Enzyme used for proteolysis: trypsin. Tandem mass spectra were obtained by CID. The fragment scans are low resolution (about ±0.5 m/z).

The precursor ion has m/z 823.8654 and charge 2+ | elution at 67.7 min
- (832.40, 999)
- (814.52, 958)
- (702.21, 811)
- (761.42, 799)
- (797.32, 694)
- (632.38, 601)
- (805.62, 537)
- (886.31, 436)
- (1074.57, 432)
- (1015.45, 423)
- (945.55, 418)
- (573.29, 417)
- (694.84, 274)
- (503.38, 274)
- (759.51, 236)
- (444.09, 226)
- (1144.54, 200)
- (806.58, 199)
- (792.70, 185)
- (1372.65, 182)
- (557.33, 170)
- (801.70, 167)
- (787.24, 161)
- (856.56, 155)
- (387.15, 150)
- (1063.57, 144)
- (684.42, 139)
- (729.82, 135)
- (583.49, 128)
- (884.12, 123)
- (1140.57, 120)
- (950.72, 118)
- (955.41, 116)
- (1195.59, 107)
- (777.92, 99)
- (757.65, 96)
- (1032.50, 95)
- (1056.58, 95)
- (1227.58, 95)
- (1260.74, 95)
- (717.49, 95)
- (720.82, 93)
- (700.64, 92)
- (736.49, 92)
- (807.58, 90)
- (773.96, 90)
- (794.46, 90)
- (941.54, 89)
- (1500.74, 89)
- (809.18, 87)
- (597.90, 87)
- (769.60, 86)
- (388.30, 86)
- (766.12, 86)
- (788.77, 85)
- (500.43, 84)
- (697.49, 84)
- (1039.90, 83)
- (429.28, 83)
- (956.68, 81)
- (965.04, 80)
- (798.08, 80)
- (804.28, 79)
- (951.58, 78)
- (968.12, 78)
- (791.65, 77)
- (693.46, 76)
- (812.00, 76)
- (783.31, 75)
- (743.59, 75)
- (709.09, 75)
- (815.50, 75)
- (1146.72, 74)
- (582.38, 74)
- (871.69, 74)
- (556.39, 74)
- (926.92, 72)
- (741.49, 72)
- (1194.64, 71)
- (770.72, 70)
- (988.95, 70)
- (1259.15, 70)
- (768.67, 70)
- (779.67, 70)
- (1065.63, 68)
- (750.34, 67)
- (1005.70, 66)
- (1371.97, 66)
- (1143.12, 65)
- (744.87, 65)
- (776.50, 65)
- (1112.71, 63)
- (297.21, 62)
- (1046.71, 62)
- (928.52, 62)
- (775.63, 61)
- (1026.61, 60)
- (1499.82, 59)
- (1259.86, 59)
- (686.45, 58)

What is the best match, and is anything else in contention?
[Gln->pyro-Glu]-QM[Oxidation]QGEEIAEEDLQK - 99%

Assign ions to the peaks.
387.15 b_3, 388.30 y_3, 444.09 b_4, 503.38 y_4, 573.29 b_5, 632.38 y_5, 694.84 y_12++, 702.21 b_6, 761.42 y_6, 797.32 b_7-H2O, 832.40 y_7, 886.31 b_8, 928.52 y_8-NH3, 945.55 y_8, 1015.45 b_9, 1056.58 y_9-H2O, 1074.57 y_9, 1144.54 b_10, 1260.74 y_11, 1372.65 b_12, 1500.74 b_13

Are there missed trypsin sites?
No.